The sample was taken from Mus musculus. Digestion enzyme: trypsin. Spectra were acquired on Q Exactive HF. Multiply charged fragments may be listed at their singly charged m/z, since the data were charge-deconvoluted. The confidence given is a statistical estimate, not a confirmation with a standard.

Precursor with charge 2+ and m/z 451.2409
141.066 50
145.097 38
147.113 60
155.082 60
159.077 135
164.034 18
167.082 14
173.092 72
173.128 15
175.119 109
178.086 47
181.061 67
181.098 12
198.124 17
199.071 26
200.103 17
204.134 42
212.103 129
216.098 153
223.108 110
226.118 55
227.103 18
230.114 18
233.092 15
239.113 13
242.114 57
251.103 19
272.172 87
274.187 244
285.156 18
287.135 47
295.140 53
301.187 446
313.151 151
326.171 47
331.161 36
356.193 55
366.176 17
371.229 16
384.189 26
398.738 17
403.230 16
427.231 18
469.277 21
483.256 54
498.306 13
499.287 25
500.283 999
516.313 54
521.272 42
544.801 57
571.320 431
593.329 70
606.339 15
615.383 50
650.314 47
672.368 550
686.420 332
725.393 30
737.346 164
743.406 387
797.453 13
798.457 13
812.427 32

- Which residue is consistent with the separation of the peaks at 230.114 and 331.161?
  A residue mass of 101.048, that of threonine (T), matches the observed gap of 101.047.

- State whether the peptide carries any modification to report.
  No, nothing to report.

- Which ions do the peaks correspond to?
  m/z 175.12: y1 +R
m/z 274.19: y2 +V
m/z 403.23: y3 +E
m/z 500.28: y4 +P
m/z 571.32: y5 +A
m/z 672.37: y6 +T
m/z 743.41: y7 +A
m/z 159.08: b2 +AS
m/z 230.11: b3 +A
m/z 331.16: b4 +T
m/z 483.26: y4-NH3
m/z 725.39: y7-H2O
m/z 812.43: y8-H2O
m/z 141.07: b2-H2O
m/z 212.10: b3-H2O
m/z 313.15: b4-H2O
m/z 384.19: b5-H2O
m/z 145.10: int. AT-CO
m/z 155.08: int. AT-H2O
m/z 173.09: int. AT
m/z 227.10: int. PE
m/z 326.17: int. PEV

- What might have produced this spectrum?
  ASATAPEVR
Conf.: firm, 99%
Other candidates: none

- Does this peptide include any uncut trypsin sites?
  There are none.